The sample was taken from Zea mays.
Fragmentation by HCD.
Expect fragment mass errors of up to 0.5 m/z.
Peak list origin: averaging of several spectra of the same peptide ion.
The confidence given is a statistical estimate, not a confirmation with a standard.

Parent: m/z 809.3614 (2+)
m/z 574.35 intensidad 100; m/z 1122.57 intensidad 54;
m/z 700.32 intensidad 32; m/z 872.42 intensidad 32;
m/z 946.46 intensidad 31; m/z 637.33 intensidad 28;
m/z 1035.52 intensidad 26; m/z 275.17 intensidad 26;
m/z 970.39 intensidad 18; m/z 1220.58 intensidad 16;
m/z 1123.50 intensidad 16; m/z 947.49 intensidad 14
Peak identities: y3 = 275.17; y6 = 574.35; y8-H3PO4 = 700.32; y10-H3PO4 = 872.42; b10-H3PO4 = 946.46; b10-H3PO4 M+1 = 947.49; y10 = 970.39; y11-H3PO4 = 1035.52; y12-H3PO4 = 1122.57; y12 = 1220.58
Candidates, best first:
1. KGLVSYGDGS[+79.9663]PDSAGK, 85%
Elemental formula: C65H105N18O28P | Cleavages seen: 4 of 15